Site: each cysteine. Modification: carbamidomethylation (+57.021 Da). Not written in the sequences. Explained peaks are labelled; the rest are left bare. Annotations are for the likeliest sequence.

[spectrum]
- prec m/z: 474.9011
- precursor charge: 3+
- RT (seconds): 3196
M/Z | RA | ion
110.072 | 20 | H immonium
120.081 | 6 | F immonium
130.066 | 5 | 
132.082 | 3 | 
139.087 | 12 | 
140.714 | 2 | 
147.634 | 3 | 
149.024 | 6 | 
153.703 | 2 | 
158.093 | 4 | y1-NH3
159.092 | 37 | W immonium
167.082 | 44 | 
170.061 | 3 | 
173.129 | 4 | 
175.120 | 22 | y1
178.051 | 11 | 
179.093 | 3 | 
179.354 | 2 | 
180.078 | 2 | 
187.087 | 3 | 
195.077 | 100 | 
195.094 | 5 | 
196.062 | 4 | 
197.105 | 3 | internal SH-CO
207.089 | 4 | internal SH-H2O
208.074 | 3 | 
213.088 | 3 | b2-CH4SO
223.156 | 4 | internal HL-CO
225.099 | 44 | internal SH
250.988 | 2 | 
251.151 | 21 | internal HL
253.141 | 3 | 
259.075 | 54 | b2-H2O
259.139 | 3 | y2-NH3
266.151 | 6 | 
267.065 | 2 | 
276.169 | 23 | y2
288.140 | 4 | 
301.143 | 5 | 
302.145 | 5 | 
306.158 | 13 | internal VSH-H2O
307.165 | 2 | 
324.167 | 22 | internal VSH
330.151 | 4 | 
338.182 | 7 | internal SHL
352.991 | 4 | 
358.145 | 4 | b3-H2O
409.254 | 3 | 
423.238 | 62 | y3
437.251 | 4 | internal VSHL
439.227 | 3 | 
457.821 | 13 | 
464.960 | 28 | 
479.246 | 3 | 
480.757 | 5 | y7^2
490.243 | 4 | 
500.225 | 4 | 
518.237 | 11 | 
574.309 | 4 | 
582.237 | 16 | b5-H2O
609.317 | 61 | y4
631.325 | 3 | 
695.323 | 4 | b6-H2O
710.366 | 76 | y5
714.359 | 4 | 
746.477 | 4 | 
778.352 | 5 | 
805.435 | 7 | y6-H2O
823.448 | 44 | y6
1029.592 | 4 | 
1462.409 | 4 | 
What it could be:
* EM[Oxidation]VSHLTWFTR: confident, 99%
PTMs: oxidation on M2
Molecular formula: C64H95N17O18S
Matched intensity: 62%
Bonds covered: 7 of 10
Protein match: Sodium/myo-inositol cotransporter 2 (SLC5A11, Q8WWX8)
Location: 549-559
Organism: Homo sapiens
Residues whose order the peaks leave open: E1-S4

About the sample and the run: The sample originates from Homo sapiens. Peptides were produced with trypsin as the protease. Acquired with HCD fragmentation.